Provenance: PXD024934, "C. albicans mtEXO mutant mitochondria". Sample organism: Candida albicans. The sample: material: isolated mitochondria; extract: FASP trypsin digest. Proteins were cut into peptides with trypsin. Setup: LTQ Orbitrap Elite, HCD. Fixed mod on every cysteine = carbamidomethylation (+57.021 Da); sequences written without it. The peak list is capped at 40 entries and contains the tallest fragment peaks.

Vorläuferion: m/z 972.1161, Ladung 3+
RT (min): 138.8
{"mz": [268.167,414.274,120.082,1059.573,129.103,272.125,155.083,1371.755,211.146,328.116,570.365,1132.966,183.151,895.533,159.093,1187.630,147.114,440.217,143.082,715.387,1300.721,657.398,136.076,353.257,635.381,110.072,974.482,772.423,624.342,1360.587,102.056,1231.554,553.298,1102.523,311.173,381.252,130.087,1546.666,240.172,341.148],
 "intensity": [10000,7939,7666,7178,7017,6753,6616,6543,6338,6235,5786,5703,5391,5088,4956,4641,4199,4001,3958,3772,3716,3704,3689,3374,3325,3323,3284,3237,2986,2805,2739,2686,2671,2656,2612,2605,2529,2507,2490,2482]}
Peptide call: GVIGPLLPDDMMEWEEYCNNHPAVK, 90%
Modified residues: only the fixed ones | Mass error: +4.4 ppm | Intensity explained: 40% | From protein: Amine oxidase (AMO2, Q59KV5) | Observed mass: 2913.326 Da | Residues the ladder does not order: G1-L7, P8-E13, Y17-H21, P22-V24
Assigned peaks: y1 (147.11), y4 (414.27), y9 (1102.52), y10 (1231.55), y11 (1360.59), y12 (1546.67), y18 2+ (1132.97), y1-NH3 (130.09), a2 (129.10), int(IGP) (268.17), int(PDD) (328.12), int(IGPL) (381.25), immonium E (102.06), immonium H (110.07), immonium Y (136.08), immonium W (159.09)
Likely co-fragmented peptide: AAELSVALQSTVDSPLNVK, charge 2, m/z 971.53; its peaks: b2 (143.08), b3 (272.13), y5 (570.37), y6 (657.40), y7 (772.42), y10 (1059.57), y11 (1187.63), y12 (1300.72), y13 (1371.76)